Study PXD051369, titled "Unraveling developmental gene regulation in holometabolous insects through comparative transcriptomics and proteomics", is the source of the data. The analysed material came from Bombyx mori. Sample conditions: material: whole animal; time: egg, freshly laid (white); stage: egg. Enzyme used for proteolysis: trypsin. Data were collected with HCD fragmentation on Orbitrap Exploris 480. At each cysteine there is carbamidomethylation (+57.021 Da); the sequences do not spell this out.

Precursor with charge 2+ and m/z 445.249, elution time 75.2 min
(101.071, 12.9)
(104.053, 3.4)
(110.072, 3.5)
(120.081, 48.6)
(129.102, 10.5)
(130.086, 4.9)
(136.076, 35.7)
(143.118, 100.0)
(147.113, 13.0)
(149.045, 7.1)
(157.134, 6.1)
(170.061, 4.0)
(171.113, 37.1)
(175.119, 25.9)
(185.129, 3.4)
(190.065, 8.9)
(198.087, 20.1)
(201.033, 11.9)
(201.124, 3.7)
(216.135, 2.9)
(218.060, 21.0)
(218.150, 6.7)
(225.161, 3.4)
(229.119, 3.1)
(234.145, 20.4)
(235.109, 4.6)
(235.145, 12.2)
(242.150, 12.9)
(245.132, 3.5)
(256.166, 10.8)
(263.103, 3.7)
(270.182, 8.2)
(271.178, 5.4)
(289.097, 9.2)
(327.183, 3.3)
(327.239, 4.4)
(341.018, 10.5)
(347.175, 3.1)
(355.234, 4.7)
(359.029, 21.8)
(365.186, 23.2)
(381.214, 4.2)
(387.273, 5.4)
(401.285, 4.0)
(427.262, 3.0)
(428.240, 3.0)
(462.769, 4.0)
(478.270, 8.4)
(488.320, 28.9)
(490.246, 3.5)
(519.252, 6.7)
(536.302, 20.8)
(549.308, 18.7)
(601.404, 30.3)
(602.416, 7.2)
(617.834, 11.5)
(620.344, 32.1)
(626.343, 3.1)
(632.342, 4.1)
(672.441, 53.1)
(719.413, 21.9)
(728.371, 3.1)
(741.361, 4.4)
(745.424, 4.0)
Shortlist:
  GCALSLLR - confident
PTMs: only the fixed ones
Intensity explained: 22%
Source protein: TATA-binding protein interacting (TIP20) domain-containing protein (A0A8R2GDZ6)
Protein positions: 453-460
Organism: Bombyx mori
Precursor neutral mass: 888.483 Da
Residues whose order the peaks leave open: G1-C2
Fragment matches:
672.441,y6
601.404,y5
488.320,y4
175.119,y1
218.060,b2
289.097,b3
190.065,a2
271.178,y2-NH3
401.285,y3